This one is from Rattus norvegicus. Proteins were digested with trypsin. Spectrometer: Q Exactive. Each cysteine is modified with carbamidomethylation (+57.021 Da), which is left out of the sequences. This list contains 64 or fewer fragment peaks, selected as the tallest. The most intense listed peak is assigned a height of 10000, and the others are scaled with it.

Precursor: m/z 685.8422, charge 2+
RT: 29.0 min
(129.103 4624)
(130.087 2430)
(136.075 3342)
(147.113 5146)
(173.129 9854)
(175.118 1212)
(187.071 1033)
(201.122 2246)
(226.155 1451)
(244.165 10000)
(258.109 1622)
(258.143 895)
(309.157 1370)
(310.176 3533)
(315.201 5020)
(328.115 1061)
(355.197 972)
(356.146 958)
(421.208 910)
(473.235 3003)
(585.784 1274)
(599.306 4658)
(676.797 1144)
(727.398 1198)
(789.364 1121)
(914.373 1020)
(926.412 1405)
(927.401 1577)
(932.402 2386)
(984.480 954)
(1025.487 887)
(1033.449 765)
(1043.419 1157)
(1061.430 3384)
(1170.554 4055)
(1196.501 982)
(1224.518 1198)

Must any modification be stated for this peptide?
No modification to report.

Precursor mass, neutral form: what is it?
M = (m/z − 1.00728) × 2 = 1369.670 Da.

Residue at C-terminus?
Lysine, symbol K.

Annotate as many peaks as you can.
y1 +K 147.113 | y2 +P 244.165 | y5 +PEE 599.306 | y6 +K 727.398 | y8 +EQ 984.480 | y10 +GE 1170.554 | y10²⁺ 585.784 | b2 +TV 201.122 | b3 +G 258.143 | y1-H2O 129.103 | y1-NH3 130.087 | y2-H2O 226.155 | y3-H2O 355.197 | a2 173.129 | internal GE 187.071 | internal EQ 258.109 | internal PEE 356.146

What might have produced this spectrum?
TVGEEQKPEEPK
Certainty: near certain

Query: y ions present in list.
y1, y2, y5, y6, y8 and y10.

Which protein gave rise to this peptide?
A-kinase anchor protein 12 (Akap12, Q5QD51), residues 646 to 657.

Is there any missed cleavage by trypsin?
It has none.

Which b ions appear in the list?
b2 and b3.